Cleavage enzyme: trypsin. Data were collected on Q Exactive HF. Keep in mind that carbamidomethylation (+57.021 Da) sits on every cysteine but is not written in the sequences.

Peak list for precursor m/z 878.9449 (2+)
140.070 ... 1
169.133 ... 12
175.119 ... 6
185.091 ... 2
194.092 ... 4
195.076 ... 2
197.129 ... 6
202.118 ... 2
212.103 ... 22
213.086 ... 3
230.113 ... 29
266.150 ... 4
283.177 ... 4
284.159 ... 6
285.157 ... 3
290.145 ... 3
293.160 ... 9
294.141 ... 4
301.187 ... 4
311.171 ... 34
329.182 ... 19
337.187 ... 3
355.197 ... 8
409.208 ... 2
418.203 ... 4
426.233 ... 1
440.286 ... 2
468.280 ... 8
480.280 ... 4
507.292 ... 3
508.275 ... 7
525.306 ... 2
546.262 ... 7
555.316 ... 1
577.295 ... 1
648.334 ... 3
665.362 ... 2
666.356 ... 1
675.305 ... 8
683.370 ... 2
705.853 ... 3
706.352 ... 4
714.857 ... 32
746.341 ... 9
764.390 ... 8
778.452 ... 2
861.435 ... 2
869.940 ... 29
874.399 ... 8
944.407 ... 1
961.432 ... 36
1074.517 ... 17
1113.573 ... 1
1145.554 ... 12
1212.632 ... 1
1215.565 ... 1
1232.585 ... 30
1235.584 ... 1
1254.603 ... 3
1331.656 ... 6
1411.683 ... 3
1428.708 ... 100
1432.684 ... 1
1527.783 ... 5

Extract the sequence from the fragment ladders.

The precursor appears at m/z 878.9449 with charge 2+; its neutral mass is 1755.875 Da.

y ions in order from the C-terminus, measured from water plus a proton (19.018):
y1 175.119: +156.101 = R
y2 290.145: +115.026 = D
y3 418.203: +128.058 = Q
y4 546.262: +128.059 = Q
y5 675.305: +129.043 = E
y6 746.341: +71.036 = A
y7 874.399: +128.058 = Q
y8 961.432: +87.033 = S
y9 1074.517: +113.085 = L/I
y10 1145.554: +71.037 = A
y11 1232.585: +87.031 = S
y12 1331.656: +99.071 = V
y13 1428.708: +97.052 = P
y14 1527.783: +99.075 = V
From the last y ion to the intact peptide (MH+): 229.10 = a gap that may be Q + T (this step gives no order)

b ions: N-terminus first, starting mass one proton (1.007):
b2 230.113: +229.106 = a gap that may be Q + T (this step gives no order)
b3 329.182: +99.069 = V
b4 426.233: +97.051 = P
b5 525.306: +99.073 = V
b7 683.370: +158.064 = a gap that may be A + S, or G + T (this step gives no order)

The steps fix {229.106}VPVSALSQAEQQDR, where a mass stands for residues that they leave open. Mass does not tell L from I, so L stands for either.

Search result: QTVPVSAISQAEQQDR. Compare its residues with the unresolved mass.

- QT: calculated 229.106, observed 229.106
Calculated mass 1755.875 Da; observed 1755.875 Da.

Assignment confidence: firm
Matched peaks:
175.119,y1
290.145,y2
418.203,y3
546.262,y4
675.305,y5
746.341,y6
874.399,y7
961.432,y8
1074.517,y9
1145.554,y10
1232.585,y11
1331.656,y12
1428.708,y13
714.857,y13++
1527.783,y14
764.390,y14++
230.113,b2
329.182,b3
426.233,b4
525.306,b5
683.370,b7
944.407,y8-NH3
1215.565,y11-NH3
1411.683,y13-NH3
705.853,y13-H2O++
212.103,b2-H2O
213.086,b2-NH3
311.171,b3-H2O
409.208,b4-NH3
507.292,b5-H2O
508.275,b5-NH3
665.362,b7-H2O
778.452,b8-H2O
202.118,a2
301.187,a3
869.940,prec-H2O++
169.133,internal VP-CO
197.129,internal VP
266.150,internal PVS-H2O
284.159,internal PVS
355.197,internal PVSA
468.280,internal PVSAI
555.316,internal PVSAIS
706.352,y13-H2O++ isotope